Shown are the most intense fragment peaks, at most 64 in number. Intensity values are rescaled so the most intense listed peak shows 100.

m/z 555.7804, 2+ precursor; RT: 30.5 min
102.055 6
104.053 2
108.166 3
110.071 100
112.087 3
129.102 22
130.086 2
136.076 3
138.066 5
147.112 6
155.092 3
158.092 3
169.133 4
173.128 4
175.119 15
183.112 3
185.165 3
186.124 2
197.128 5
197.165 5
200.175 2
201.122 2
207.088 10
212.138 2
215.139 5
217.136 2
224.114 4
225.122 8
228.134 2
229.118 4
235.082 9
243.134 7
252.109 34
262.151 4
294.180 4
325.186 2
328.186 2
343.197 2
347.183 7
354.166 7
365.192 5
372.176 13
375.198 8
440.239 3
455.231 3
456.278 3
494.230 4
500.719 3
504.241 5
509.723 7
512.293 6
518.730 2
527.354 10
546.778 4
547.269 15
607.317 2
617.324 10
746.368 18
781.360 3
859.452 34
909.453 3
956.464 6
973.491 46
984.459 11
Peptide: HNLELEAER
Confidence: 99%
Runners-up: -
Monoisotopic mass: 1109.5465 Da; Matched intensity: 70%; Bonds covered: 7 of 8; Measured neutral mass: 1109.546 Da; Stretches of unproven order: A7-E8
Explained peaks: 102.055 = imm(E), 110.071 = imm(H), 112.087 = imm(R-NH3), 158.092 = y1-NH3, 175.119 = y1, 215.139 = int LE-CO, 224.114 = a2, 225.122 = int LE-H2O, 228.134 = int NL, 235.082 = b2-NH3, 243.134 = int LE, 252.109 = b2, 347.183 = b3-H2O, 354.166 = int ELE-H2O, 365.192 = b3, 372.176 = int ELE, 375.198 = y3, 494.230 = b4, 504.241 = y4, 546.778 = prec-H2O²⁺, 547.269 = prec-NH3²⁺, 607.317 = b5, 617.324 = y5, 746.368 = y6, 859.452 = y7, 956.464 = y8-NH3, 973.491 = y8

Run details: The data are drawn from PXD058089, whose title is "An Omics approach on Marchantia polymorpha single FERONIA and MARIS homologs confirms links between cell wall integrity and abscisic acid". Taxon: Marchantia polymorpha. Sample details: run type: fraction series; material: thallus with rhizoids; pooled conditions: Tak-1, Tak-2, Mpfer-1, Mpmri-1; extract: strong cation exchange fractionation; fraction: SCX fraction 8. Digest: trypsin. Precursors were fragmented using HCD; instrument: Q Exactive Plus.